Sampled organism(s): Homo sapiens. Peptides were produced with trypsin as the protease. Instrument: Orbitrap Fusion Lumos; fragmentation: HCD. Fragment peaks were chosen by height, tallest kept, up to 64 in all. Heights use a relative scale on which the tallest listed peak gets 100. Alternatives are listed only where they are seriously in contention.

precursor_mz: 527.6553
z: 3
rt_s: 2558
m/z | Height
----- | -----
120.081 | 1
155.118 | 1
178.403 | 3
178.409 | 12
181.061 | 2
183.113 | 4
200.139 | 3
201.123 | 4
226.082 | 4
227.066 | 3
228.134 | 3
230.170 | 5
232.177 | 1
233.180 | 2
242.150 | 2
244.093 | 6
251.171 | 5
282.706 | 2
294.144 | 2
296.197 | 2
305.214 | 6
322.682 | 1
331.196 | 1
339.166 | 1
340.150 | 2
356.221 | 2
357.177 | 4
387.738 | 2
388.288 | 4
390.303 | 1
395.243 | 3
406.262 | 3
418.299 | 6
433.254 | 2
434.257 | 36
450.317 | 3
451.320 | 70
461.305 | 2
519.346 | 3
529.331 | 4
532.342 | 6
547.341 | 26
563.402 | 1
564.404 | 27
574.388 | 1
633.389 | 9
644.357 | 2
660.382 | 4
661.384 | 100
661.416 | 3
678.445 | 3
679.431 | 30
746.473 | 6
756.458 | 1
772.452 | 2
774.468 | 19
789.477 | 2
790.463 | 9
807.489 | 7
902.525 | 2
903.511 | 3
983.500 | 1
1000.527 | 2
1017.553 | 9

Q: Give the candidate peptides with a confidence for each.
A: [+304.2071]-EINLQDIK[+304.2071]
Match confidence: highly likely
Other candidates: none in contention

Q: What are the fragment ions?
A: y1 = 451.320, y2 = 564.404, y2(2+) = 282.706, y3 = 679.431, y4 = 807.489, b1 = 434.257, b2 = 547.341, b3 = 661.384, b4 = 774.468, b5 = 902.525, b6 = 1017.553, y3-H2O = 661.416, y4-H2O = 789.477, y4-NH3 = 790.463, y4-H2O(2+) = 395.243, b2-H2O = 529.331, b3-NH3 = 644.357, b4-H2O = 756.458, b6-NH3 = 1000.527, a1 = 406.262, a2 = 519.346, a3 = 633.389, a4 = 746.473, int. IN-CO = 200.139, int. IN = 228.134, int. LQ = 242.150, int. QD = 244.093, int. LQD = 357.177, cleaved tag = 305.214

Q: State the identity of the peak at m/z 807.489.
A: m/z 807.489 is identified as y4, representing the last 4 residues (QDIK), charge 1+.

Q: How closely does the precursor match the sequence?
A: The theoretical m/z is 527.6550, which gives an error of +0.6 ppm.